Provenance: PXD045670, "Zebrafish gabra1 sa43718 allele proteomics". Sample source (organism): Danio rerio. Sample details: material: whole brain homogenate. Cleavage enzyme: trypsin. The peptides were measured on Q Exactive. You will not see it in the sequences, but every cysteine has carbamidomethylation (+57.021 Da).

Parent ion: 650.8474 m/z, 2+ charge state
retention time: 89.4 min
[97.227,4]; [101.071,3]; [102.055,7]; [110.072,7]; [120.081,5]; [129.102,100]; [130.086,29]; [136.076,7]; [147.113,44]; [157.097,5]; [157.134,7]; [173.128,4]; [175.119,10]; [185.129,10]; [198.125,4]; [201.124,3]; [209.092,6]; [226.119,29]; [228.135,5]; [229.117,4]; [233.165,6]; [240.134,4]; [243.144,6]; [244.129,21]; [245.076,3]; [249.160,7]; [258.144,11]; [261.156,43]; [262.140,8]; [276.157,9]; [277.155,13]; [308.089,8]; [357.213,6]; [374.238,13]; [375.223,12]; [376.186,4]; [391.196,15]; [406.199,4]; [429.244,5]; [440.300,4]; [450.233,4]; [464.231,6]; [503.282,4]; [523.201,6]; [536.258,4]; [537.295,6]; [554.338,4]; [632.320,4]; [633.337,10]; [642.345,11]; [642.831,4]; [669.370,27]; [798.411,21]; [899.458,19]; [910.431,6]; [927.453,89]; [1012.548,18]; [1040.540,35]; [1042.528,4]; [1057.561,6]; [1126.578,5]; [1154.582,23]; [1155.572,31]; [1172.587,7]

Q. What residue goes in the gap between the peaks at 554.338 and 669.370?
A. The match is aspartate (D): gap 115.032, residue mass 115.027.

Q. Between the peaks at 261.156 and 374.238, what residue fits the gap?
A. gap=113.082; residue=leucine or isoleucine (L/I); residue mass=113.084

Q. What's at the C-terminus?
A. Lysine [K].

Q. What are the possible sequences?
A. LAVRNDEELNK 99%

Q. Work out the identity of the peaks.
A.
E immonium: 102.055
y1-18: 129.102
y1-17: 130.086
y1: 147.113
a2: 157.134
b2: 185.129
internal LN: 228.135
y2-18: 243.144
y2-17: 244.129
internal DE: 245.076
y2: 261.156
y3-17: 357.213
y3: 374.238
b7-17(2+): 391.196
b4: 440.300
b8(2+): 464.231
y4: 503.282
b5: 554.338
y5: 632.320
b6: 669.370
b7: 798.411
a8: 899.458
b8-17: 910.431
b8: 927.453
a9: 1012.548
b9: 1040.540
b10: 1154.582

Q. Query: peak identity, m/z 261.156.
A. Peak at m/z 261.156, assigned y2: the last 2 residues (NK), charge 1+.